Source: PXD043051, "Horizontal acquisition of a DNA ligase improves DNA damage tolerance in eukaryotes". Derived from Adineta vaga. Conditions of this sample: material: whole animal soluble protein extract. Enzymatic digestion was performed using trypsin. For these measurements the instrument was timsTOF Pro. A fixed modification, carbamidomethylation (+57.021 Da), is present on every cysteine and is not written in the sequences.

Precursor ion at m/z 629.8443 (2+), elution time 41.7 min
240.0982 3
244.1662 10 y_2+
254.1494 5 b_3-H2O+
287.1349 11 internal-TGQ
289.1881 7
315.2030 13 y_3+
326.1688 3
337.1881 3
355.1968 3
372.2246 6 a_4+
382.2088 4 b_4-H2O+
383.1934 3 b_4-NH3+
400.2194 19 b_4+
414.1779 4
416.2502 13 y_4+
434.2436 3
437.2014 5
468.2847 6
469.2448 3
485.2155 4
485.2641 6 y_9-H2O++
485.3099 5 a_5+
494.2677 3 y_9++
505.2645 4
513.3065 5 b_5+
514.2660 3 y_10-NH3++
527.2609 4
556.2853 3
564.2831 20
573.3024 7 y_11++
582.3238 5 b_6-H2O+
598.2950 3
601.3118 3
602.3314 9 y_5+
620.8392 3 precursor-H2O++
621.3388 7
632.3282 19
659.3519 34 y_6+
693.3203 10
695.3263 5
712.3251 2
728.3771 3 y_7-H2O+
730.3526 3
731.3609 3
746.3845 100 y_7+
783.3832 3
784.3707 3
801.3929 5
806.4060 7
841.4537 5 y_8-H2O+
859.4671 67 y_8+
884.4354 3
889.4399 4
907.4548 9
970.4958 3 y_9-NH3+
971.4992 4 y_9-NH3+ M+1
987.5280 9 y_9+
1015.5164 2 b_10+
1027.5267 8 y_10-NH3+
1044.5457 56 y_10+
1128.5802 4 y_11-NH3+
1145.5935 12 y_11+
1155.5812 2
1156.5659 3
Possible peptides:
1. LTGQLSGWTAPK: 0.99
Modifications: none
Elemental formula: C57H91N15O17
Calculated monoisotopic mass: 1257.6717 Da
Precursor error: +1.8 ppm
Share of listed intensity explained: 72%